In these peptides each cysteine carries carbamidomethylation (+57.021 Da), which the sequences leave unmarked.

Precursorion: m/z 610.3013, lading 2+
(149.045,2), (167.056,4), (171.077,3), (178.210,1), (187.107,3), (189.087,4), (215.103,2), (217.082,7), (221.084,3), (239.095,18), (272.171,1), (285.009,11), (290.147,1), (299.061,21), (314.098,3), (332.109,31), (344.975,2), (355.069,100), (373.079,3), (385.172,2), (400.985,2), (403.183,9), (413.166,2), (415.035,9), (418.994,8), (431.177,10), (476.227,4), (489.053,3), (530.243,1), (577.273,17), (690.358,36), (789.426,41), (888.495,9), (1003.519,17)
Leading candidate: TDDVVITWRD (confidence 99%)
Theoretical neutral mass: 1218.5881 Da; Source protein: N(6)-L-threonylcarbamoyladenine synthase (LOC113497712, A0A7E5VXZ1); Position in protein: 324-333; Observed mass: 1218.588 Da; Order taken from the database: T1-D2, R9-D10
Assignments:
* 789.426 = y6
* 690.358 = y5
* 332.109 = b3
* 1003.519 = y8
* 577.273 = y4
* 431.177 = b4
* 403.183 = a4
* 888.495 = y7
* 217.082 = b2
* 189.087 = a2
* 476.227 = y3
* 187.107 = internal DV-CO
* 314.098 = b3-H2O
* 413.166 = b4-H2O
* 215.103 = internal DV
* 290.147 = y2
* 530.243 = b5

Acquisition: The study's record names Spodoptera frugiperda and Trichoplusia ni. Sample details: strain: High Five; material: cells; extract: tryptic peptides, high pH reversed-phase prefractionated; method: MaxQuant Andromeda peak list, HCD FTMS. Protein cleavage by trypsin. The peak lists were processed by MaxQuant, which moves fragments of known charge to their 1+ m/z.